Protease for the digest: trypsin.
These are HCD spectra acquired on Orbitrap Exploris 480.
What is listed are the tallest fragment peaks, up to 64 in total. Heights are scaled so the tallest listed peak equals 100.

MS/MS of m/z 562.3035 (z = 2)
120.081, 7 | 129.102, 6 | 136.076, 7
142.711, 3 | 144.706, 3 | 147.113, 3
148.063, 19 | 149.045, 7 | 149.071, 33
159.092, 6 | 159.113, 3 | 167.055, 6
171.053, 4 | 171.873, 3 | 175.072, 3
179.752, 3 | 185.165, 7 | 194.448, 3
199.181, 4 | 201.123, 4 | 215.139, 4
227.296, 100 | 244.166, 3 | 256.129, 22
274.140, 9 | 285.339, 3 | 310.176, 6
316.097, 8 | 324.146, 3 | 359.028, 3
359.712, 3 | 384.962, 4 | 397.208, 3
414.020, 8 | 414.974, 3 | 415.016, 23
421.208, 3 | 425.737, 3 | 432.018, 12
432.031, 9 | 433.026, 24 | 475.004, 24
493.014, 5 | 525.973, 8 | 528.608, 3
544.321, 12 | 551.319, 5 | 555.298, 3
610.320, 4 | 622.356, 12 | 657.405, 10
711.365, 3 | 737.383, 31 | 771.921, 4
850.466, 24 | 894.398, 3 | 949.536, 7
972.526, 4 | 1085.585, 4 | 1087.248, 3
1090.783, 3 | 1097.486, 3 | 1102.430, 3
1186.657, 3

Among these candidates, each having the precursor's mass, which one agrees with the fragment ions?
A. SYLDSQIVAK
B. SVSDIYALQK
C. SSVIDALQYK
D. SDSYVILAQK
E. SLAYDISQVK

SSVIDALQYK, option C.

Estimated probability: 99%
Marked peaks:
737.383 → y6
850.466 → y7
256.129 → b3-H2O
622.356 → y5
274.140 → b3
949.536 → y8
136.076 → imm(Y)
310.176 → y2
129.102 → y1-H2O
551.319 → y4
425.737 → y7 2+
175.072 → b2
421.208 → y3-NH3
147.113 → y1